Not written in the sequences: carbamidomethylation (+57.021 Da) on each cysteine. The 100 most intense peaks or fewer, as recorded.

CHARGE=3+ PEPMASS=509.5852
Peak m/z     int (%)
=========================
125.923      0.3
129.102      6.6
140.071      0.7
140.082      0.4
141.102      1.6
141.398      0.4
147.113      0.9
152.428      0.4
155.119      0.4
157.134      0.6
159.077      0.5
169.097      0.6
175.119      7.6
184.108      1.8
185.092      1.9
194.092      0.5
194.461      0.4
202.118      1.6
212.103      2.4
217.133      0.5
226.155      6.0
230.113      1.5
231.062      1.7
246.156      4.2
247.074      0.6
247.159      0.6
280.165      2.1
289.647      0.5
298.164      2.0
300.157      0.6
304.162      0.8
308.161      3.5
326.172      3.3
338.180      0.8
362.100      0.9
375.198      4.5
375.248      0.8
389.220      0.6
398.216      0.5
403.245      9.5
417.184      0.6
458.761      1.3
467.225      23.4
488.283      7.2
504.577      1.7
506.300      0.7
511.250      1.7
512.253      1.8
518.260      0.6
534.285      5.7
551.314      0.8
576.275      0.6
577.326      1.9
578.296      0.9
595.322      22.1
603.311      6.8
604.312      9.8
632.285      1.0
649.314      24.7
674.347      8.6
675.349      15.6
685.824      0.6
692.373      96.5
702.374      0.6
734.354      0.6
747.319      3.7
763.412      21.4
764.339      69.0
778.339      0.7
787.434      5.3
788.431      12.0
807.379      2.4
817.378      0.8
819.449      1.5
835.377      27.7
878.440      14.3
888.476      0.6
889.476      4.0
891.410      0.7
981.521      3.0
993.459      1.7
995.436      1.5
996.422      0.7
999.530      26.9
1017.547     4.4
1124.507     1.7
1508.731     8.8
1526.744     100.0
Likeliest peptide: RFVMDDAPKYER
Confidence: 99%
Alternative assignments: -
Mods: none | Formula: C67H103N19O20S | Theoretical neutral mass: 1525.7347 Da | Bond coverage: 10 of 11 | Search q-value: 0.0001 | From protein: Selenoprotein M (LOC113504487, A0A7E5WPJ3) | Position in protein: 44-55 | Organism: Trichoplusia ni | Observed mass: 1525.734 Da | Residues the ladder does not order: F2-V3
Ion assignments: 141.102: AP-CO internal, 169.097: AP internal, 175.119: y_1, 226.155: PK internal, 231.062: DD internal, 247.074: MD internal, 289.647: y_4-NH3++, 298.164: y_4++, 304.162: y_2, 338.180: y_5-NH3++, 362.100: MDD internal, 375.248: a_3, 389.220: PKY internal, 403.245: b_3, 467.225: y_3, 518.260: PKYE internal, 534.285: b_4, 578.296: y_4-NH3, 595.322: y_4, 632.285: b_5-NH3, 649.314: b_5, 675.349: y_5-NH3, 685.824: y_11++, 692.373: y_5, 747.319: b_6-NH3, 763.412: y_6, 764.339: b_6, 807.379: a_7, 835.377: b_7, 878.440: y_7, 993.459: y_8, 1124.507: y_9, 1526.744: parent

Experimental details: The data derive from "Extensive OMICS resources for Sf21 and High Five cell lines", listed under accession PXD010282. The study covers Spodoptera frugiperda and Trichoplusia ni. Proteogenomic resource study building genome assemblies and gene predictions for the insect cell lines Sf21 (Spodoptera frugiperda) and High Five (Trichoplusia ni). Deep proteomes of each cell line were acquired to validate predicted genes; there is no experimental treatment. Recorded for this sample: strain: High Five; material: cells; extract: tryptic peptides, high pH reversed-phase prefractionated; method: MaxQuant Andromeda peak list, HCD FTMS. The protease here was trypsin. Peaks come from MaxQuant's processed lists, in which most multiply charged fragments are given as 1+.